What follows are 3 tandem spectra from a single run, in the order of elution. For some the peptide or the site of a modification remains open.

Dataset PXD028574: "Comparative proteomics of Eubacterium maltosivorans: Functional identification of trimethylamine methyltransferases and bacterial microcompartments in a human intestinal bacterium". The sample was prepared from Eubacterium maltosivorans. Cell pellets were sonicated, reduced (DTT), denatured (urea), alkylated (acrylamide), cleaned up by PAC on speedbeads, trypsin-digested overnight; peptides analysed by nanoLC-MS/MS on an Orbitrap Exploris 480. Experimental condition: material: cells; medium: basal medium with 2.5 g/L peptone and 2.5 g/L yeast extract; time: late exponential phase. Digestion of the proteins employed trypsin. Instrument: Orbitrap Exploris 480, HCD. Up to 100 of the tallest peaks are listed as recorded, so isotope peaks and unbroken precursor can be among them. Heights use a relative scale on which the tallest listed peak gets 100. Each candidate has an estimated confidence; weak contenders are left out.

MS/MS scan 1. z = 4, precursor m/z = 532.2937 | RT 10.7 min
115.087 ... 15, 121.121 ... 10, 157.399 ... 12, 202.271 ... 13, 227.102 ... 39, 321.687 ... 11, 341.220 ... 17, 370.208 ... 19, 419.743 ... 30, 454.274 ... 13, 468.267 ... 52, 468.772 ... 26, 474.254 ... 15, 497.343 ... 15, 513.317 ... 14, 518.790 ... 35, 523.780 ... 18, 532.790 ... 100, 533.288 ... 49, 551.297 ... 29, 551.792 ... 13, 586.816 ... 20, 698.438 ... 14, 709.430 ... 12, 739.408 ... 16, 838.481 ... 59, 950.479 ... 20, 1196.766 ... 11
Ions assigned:
m/z 474.254: y_4+
m/z 497.343: b_5+
m/z 551.297: y_11++
m/z 586.816: y_12++
Assignment: KAAILNSANAAAANTAAKPETK
Certainty: 60%
Competing matches: none

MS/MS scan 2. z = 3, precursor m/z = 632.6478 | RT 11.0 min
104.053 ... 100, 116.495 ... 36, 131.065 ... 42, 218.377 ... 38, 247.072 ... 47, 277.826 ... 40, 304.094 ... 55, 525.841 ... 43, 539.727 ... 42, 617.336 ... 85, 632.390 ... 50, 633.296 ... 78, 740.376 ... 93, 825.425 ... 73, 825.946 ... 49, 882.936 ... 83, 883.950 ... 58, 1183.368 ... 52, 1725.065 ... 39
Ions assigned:
m/z 104.053: immonium M
m/z 247.072: b_2+
m/z 304.094: b_3+
m/z 617.336: y_5+
m/z 740.376: y_12++
m/z 825.425: y_14++
m/z 882.936: y_15++
Assignment: MDGITNQKEYVEKNAR
Certainty: 90%
Competing matches: none
Formula: C79H130N24O28S; Calculated monoisotopic mass: 1894.9207 Da; Precursor error: +0.5 ppm; Cleavages seen: 5 of 15

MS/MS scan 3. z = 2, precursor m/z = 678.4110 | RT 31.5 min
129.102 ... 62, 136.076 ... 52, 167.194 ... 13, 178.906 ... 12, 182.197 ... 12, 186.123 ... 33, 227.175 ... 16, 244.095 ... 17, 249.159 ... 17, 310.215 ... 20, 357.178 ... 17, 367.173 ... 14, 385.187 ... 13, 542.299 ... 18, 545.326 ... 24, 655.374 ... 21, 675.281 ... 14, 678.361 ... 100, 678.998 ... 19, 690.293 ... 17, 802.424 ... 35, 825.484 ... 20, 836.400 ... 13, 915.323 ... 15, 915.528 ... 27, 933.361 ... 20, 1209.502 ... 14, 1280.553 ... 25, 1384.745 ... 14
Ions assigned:
m/z 129.102: y_1-H2O+
m/z 227.175: b_2+
m/z 310.215: b_3-H2O+
m/z 545.326: y_5+
m/z 802.424: y_8+
m/z 915.528: y_9+
Assignment: ILTILGEAPTLSK
Certainty: 90%
Competing matches: none
Formula: C62H110N14O19; Calculated monoisotopic mass: 1354.8072 Da; Precursor error: +0.2 ppm; Cleavages seen: 4 of 12
Likely co-fragmented peptide: IGKNEIVAYIEEHM(ox)KDE/3 at m/z 678.67, with b_6+ 655.374, y_5+ 675.281, b_8+ 825.484, y_7+ 933.361, y_9+ 1209.502, y_10+ 1280.553